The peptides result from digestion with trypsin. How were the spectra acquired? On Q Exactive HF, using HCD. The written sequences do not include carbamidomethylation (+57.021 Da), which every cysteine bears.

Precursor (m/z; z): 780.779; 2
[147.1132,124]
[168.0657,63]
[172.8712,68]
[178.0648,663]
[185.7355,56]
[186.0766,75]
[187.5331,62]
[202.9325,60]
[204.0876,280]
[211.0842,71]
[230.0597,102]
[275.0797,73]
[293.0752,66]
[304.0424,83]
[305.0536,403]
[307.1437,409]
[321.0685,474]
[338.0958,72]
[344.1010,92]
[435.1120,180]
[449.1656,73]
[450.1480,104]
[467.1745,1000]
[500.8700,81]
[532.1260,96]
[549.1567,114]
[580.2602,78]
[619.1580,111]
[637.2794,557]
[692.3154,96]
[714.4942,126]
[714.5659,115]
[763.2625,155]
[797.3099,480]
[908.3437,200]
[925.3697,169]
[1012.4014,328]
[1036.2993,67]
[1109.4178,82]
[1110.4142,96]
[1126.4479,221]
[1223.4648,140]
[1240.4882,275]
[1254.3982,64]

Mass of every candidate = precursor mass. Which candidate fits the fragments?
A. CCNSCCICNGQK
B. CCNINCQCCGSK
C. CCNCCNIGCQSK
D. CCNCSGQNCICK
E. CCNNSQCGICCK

Candidate E, CCNNSQCGICCK.

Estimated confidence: 99%
Explained peaks: 147.1132 is y(1) | 307.1437 is y(2) | 467.1745 is y(3) | 580.2602 is y(4) | 637.2794 is y(5) | 797.3099 is y(6) | 925.3697 is y(7) | 1012.4014 is y(8) | 1126.4479 is y(9) | 1240.4882 is y(10) | 321.0685 is b(2) | 435.1120 is b(3) | 549.1567 is b(4) | 449.1656 is y(3)-H2O | 450.1480 is y(3)-NH3 | 908.3437 is y(7)-NH3 | 1109.4178 is y(9)-NH3 | 1223.4648 is y(10)-NH3 | 532.1260 is b(4)-NH3 | 619.1580 is b(5)-NH3 | 293.0752 is a(2) | 275.0797 is internal CN | 1110.4142 is y(9)-NH3 M+1